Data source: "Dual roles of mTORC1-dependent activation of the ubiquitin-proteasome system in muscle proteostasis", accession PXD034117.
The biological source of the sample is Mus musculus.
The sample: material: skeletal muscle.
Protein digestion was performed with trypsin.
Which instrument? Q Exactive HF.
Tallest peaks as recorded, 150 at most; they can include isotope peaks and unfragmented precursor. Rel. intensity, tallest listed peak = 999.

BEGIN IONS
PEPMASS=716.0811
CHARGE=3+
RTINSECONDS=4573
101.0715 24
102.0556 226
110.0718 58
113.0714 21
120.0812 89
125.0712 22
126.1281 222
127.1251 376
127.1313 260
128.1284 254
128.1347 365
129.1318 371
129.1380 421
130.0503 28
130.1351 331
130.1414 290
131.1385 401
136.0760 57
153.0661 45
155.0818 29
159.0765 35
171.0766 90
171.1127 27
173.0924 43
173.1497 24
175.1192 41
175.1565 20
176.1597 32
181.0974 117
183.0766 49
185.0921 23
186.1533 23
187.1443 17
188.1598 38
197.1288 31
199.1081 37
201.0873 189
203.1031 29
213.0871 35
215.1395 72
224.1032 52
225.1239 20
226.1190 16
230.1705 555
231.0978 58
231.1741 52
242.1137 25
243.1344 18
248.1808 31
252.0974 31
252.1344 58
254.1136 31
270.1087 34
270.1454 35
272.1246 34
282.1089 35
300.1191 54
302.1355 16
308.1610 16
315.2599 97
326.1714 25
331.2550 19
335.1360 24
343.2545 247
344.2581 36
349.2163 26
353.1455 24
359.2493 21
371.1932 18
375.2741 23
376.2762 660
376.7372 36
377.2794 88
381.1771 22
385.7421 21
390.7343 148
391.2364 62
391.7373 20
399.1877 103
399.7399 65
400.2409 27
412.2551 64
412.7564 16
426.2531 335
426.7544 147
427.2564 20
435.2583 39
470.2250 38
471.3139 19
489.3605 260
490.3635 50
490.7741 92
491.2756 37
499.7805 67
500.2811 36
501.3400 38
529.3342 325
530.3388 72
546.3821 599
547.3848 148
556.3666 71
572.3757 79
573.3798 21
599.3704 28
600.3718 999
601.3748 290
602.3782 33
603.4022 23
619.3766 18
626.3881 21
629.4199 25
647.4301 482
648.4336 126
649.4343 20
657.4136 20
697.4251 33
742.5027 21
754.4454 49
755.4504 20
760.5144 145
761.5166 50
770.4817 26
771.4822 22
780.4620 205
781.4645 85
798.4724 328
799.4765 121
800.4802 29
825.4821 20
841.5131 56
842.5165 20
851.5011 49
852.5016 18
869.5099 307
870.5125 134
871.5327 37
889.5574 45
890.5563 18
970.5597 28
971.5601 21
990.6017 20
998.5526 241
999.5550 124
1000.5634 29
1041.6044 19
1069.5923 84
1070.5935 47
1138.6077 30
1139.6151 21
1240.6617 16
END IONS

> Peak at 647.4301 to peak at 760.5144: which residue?
The gap equals 113.0843 and corresponds to leucine or isoleucine (L/I), which has a residue mass of 113.0841.

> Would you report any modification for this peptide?
Yes. What should be reported: a TMT 6/10/11-plex tag on the N-terminus and a TMT 6/10/11-plex tag on K16.

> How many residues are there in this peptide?
Its length is 16 residues.

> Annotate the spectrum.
[(102.06, "imm(E)"), (126.13, "reporter"), (127.13, "reporter"), (127.13, "reporter"), (128.13, "reporter"), (128.13, "reporter"), (129.13, "reporter"), (129.14, "reporter"), (130.14, "reporter"), (130.14, "reporter"), (131.14, "reporter"), (155.08, "internal TA-H2O"), (159.08, "internal AS"), (171.11, "internal GL"), (173.09, "internal TA"), (181.10, "internal PT-H2O"), (183.08, "internal AE-H2O"), (187.14, "internal LT-CO"), (197.13, "internal LT-H2O"), (199.11, "internal PT"), (201.09, "internal AE"), (203.10, "internal TE-CO"), (213.09, "internal TE-H2O"), (215.14, "internal LT"), (225.12, "internal EL-H2O"), (230.17, "whole tag"), (231.10, "internal TE"), (231.17, "whole tag 13C"), (243.13, "internal EL"), (252.13, "internal APT-H2O"), (254.11, "internal AEA-H2O"), (270.15, "internal APT"), (272.12, "internal AEA"), (302.14, "internal TAE"), (315.26, "a1"), (343.25, "b1"), (344.26, "b1 13C"), (359.25, "y1-NH3"), (376.28, "y1"), (377.28, "y1 13C"), (399.19, "internal PTAE"), (470.23, "internal PTAEA"), (489.36, "y2"), (490.36, "y2 13C"), (501.34, "a2"), (529.33, "b2"), (530.34, "b2 13C"), (546.38, "y3"), (547.38, "y3 13C"), (572.38, "a3"), (573.38, "a3 13C"), (600.37, "b3"), (601.37, "b3 13C"), (602.38, "b3 13C2"), (629.42, "y4-H2O"), (647.43, "y4"), (648.43, "y4 13C"), (649.43, "y4 13C2"), (697.43, "b4"), (742.50, "y5-H2O"), (760.51, "y5"), (761.52, "y5 13C"), (770.48, "a5"), (771.48, "a5 13C"), (780.46, "b5-H2O"), (781.46, "b5-H2O 13C"), (798.47, "b5"), (799.48, "b5 13C"), (800.48, "b5 13C2"), (841.51, "a6"), (842.52, "a6 13C"), (851.50, "b6-H2O"), (852.50, "b6-H2O 13C"), (869.51, "b6"), (870.51, "b6 13C"), (889.56, "y6"), (890.56, "y6 13C"), (970.56, "a7"), (971.56, "a7 13C"), (990.60, "y7"), (998.55, "b7"), (999.56, "b7 13C"), (1000.56, "b7 13C2"), (1069.59, "b8"), (1070.59, "b8 13C"), (1138.61, "b9-H2O"), (1139.62, "b9-H2O 13C")]

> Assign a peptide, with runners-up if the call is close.
[TMT6plex]-IWAPTAEASTELTGLK[TMT6plex]
ID confidence: 99%

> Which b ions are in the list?
b1, b2, b3, b4, b5, b6, b7 and b8.

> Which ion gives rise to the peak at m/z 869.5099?
The peak at m/z 869.5099 comes from b6, that is, the first 6 residues (IWAPTA), charge 1+.